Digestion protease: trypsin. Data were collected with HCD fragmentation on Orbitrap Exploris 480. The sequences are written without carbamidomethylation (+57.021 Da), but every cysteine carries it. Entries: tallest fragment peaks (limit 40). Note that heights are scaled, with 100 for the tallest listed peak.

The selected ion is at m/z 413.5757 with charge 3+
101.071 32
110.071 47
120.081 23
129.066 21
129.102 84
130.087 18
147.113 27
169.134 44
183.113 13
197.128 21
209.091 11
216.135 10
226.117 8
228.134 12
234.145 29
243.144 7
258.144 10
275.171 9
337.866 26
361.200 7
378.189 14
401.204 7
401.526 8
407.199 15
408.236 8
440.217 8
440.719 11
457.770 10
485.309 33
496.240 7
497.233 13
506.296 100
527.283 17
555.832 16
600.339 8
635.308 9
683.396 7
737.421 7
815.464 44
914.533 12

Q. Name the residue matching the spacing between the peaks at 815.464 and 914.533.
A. The gap comes to 99.069. The residue that fits is valine (V), residue mass 99.068.

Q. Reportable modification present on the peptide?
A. No.

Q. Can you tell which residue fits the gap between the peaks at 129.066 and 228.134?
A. Difference 99.068, in line with valine (V) (residue mass 99.068).

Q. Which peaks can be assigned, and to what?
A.
- a2, 101.071
- b2, 129.066
- y1-H2O, 129.102
- y1-NH3, 130.087
- y1, 147.113
- internal VP-CO, 169.134
- internal VP, 197.128
- internal SK, 216.135
- b3, 228.134
- y2-NH3, 258.144
- y2, 275.171
- y9+++, 337.866
- y7++, 408.236
- y8++, 457.770
- y4, 485.309
- y9++, 506.296
- internal PVSKD, 527.283
- y10++, 555.832
- y5, 600.339
- y7, 815.464
- y8, 914.533

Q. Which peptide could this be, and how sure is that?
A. GAVPVSKDPIQK (99%)